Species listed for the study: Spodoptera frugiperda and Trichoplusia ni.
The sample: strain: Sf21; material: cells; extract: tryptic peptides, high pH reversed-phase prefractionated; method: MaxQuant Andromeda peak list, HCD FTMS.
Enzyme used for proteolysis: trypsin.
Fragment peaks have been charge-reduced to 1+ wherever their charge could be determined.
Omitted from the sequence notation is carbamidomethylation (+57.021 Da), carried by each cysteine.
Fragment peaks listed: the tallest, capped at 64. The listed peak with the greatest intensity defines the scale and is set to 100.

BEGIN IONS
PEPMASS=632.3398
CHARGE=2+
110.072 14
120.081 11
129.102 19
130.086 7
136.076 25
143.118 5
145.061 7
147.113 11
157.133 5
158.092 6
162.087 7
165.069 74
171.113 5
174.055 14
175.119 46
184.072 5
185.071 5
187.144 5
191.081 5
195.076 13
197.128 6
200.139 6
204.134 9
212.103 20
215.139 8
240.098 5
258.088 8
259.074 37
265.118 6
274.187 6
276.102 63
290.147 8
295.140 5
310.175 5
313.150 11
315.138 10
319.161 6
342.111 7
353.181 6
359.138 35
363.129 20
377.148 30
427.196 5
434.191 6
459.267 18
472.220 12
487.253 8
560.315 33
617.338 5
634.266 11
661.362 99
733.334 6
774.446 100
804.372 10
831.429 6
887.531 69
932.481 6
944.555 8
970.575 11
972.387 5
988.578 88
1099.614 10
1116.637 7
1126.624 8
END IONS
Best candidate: M[Oxidation]QTLLTTGQVR
Confidence: secure, 99%
Other possibilities: none
Molecular formula: C52H94N16O18S
Precursor mass error: -0.2 ppm
Intensity explained: 64%
Cleavages seen: 9 of 10
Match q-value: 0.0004
Precursor neutral mass: 1262.665 Da
Cleavage: one end was not made by the enzyme
Residues whose order the peaks leave open: G8-Q9
Assigned peaks: {"158.09": "y1-NH3", "175.12": "y1", "187.14": "int. TL-CO", "197.13": "int. TL-H2O", "212.10": "b2-CH4SO", "215.14": "int. TL", "258.09": "b2-H2O", "259.07": "b2-NH3", "274.19": "y2", "276.10": "b2", "313.15": "b3-CH4SO", "359.14": "b3-H2O", "377.15": "b3", "459.27": "y4", "472.22": "b4-H2O", "560.32": "y5", "661.36": "y6", "774.45": "y7", "887.53": "y8", "970.58": "y9-H2O", "988.58": "y9", "1099.61": "y10-NH3", "1116.64": "y10"}